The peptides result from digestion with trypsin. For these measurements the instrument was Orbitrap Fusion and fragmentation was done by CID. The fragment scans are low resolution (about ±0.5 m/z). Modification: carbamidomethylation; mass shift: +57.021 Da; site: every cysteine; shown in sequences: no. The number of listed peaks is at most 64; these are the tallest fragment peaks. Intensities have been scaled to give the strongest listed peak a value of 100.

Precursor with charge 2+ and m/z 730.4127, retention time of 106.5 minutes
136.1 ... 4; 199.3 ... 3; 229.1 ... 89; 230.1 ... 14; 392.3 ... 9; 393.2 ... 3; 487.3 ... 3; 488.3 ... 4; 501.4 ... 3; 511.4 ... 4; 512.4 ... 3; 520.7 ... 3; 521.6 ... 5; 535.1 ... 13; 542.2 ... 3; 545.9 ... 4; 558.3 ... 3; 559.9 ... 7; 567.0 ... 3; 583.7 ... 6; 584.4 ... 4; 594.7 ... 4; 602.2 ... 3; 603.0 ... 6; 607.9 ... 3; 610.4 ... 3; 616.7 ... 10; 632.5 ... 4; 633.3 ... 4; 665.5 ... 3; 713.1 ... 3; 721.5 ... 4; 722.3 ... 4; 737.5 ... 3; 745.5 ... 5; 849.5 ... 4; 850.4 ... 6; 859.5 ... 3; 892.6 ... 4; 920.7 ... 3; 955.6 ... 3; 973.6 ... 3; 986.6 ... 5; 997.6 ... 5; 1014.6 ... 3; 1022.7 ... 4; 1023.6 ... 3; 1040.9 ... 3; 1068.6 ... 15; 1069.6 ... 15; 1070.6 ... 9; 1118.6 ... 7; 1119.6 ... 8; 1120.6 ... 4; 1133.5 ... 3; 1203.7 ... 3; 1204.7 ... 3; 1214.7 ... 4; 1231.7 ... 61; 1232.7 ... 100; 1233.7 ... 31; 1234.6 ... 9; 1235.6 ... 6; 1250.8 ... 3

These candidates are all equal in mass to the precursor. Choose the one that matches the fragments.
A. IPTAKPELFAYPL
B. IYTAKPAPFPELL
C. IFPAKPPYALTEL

Select A (IPTAKPELFAYPL).

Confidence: 0.95
Identified fragments:
| m/z | ion |
|---|---|
| 136.1 | imm(Y) |
| 229.1 | y2 |
| 392.3 | y3 |
| 393.2 | y3 iso1 |
| 511.4 | b5 |
| 535.1 | b10++ |
| 610.4 | y5 |
| 616.7 | b11++ or y11-H2O++ |
| 721.5 | precursor-H2O++ |
| 737.5 | b7 |
| 850.4 | b8 |
| 997.6 | b9 |
| 1068.6 | b10 |
| 1203.7 | a11 |
| 1214.7 | b11-NH3 |
| 1231.7 | b11 |
| 1232.7 | y11-NH3 |
| 1233.7 | y11-NH3 iso1 |